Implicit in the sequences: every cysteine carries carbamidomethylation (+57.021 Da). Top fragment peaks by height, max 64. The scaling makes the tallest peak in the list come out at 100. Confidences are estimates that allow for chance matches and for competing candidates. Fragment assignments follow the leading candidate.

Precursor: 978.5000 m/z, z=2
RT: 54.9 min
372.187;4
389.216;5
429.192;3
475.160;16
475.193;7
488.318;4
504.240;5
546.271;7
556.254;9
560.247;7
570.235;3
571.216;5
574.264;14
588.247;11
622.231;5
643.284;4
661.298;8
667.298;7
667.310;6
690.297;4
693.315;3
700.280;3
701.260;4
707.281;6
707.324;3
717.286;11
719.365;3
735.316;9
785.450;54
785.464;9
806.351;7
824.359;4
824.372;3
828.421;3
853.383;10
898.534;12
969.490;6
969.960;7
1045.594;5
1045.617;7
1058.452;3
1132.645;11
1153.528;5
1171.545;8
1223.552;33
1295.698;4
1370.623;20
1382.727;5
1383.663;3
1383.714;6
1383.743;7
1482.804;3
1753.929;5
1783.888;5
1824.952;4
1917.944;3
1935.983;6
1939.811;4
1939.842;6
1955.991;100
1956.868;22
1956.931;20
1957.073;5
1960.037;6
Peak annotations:
1955.991  p
785.450  y7
574.264  b7
898.534  y8
1132.645  y10
556.254  b7-H2O
661.298  b8
1171.545  b12
546.271  a7
806.351  b9-H2O
475.193  b6
969.490  p-H2O++
1382.727  y12
1153.528  b12-H2O
1753.929  y17
1045.594  y9
1295.698  y11
824.359  b9
643.284  b8-H2O
488.318  y4
1824.952  y18
1058.452  b11
Proposed sequence: MAGSGAVSYSFLPAESIIR (0.99)
Modifications: none; Theoretical neutral mass: 1954.9822 Da; Mass error: +1.6 ppm; Order not fixed by the main ion series: G3-A6, P13-E15, S16-R19
Apparently also in the isolation window: MNNDIFPCLWYDGNAK, charge 2, m/z 979.43; its peaks: y4 389.216, b4 475.160, y5 504.240, b5 588.247, b6 735.316, y7 853.383, y10 1223.552, y11 1370.623

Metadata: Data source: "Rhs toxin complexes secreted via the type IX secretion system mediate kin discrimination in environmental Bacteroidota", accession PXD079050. Species of origin: Chryseobacterium nematophagum. Sample conditions: material: culture supernatant (secreted proteins); time: overnight culture; extract: TCA precipitation. Cleaved with trypsin. Data were collected on timsTOF HT.